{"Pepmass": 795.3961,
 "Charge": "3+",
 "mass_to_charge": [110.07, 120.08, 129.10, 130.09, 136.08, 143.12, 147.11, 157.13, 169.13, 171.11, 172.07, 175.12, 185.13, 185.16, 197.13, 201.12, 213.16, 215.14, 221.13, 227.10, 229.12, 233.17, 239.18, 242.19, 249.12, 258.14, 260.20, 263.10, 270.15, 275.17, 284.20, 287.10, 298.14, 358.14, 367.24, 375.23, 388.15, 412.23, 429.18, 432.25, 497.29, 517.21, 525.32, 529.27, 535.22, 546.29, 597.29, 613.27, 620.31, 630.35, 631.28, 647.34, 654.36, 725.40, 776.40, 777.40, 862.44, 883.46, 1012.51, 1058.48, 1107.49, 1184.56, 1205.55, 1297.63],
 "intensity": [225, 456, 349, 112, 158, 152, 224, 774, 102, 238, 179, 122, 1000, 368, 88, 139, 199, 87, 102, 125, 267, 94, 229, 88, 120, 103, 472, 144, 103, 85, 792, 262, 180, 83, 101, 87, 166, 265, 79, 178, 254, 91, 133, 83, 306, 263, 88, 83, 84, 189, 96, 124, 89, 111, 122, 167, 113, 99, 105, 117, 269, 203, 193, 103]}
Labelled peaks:
m/z 110.07: H immonium
m/z 120.08: F immonium
m/z 129.10: y1-H2O+
m/z 130.09: y1-NH3+
m/z 147.11: y1+
m/z 157.13: a2+
m/z 185.13: b2+
m/z 258.14: y2-NH3+
m/z 275.17: y2+
m/z 284.20: b3+
m/z 358.14: internal-NQD
m/z 412.23: y3+
m/z 429.18: internal-DANQ
m/z 525.32: y4+
m/z 654.36: y5+
m/z 725.40: y6+
m/z 883.46: y8+
m/z 1012.51: y9+
m/z 1184.56: y11+
m/z 1297.63: y12+
Leading candidate: AIVIFDANQDLGDESAAELHQK, probability 0.99
Chemical formula: C103H162N28O37
Theoretical neutral mass: 2383.1656 Da
Explained intensity: 43%
Bonds covered: 12 of 21
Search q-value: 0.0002
From protein: Short-chain dehydrogenase/reductase SDR (NCU03893, Q7RZD4)
Location: 142-163
Protein's organism: Neurospora crassa
Order not shown by the fragments: A1-I2, I4-D10, G12-D13, S15-A16

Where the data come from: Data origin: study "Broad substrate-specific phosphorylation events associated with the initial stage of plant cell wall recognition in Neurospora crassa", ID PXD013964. Taxonomy: Neurospora crassa. Sample details: strain: FGSC 2489; genotype: wild type; medium: Vogel's salts, pre-grown on 2% sucrose; treatment: D-xylose; dose: 2 mM; time: 2 minute. Proteolysis was carried out with trypsin. Instrument | Q Exactive.